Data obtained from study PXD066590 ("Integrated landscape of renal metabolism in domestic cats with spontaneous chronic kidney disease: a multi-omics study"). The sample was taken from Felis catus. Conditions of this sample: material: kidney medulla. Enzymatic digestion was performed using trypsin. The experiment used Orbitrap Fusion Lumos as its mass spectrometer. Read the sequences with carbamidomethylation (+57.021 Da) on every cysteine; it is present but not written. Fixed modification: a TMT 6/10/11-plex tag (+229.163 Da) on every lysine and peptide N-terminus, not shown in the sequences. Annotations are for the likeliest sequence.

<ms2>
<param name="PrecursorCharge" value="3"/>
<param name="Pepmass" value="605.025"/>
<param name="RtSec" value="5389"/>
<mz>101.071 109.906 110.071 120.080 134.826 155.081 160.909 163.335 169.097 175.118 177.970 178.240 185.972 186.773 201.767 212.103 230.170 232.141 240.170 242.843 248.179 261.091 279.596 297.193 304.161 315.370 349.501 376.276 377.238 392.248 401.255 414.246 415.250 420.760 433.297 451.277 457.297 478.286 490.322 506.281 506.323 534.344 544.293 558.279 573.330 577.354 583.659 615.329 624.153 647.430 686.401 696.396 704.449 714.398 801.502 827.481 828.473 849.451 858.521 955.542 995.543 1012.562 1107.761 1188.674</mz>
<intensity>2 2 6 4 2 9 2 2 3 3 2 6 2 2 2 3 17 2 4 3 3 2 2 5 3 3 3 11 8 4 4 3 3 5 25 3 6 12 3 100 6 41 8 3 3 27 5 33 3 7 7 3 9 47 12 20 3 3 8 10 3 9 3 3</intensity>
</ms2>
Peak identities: 376.28 is y1 +K | 433.30 is y2 +G | 534.34 is y3 +T | 647.43 is y4 +L | 704.45 is y5 +G | 801.50 is y6 +P | 401.26 is y6++ | 858.52 is y7 +G | 415.25 is b2 +NA | 544.29 is b3 +E | 615.33 is b4 +A | 714.40 is b5 +V | 827.48 is b6 +L | 955.54 is b7 +Q | 1012.56 is b8 +G | 392.25 is y6-H2O++ | 420.76 is y7-H2O++ | 995.54 is b8-NH3 | 686.40 is a5 | 155.08 is internal GP | 212.10 is internal GPG | 101.07 is Q immonium | 230.17 is tag ion
Hits:
* NAEAVLQGPGLTGK, probability 0.99
Mods: only the fixed ones | Formula: C74[13C]8H139N19[15N]2O24 | Matched intensity: 53% | Source protein: FLII actin remodeling protein (FLII, A0ABI8AFV7) | Species: Felis catus | Residues whose order the peaks leave open: N1-A2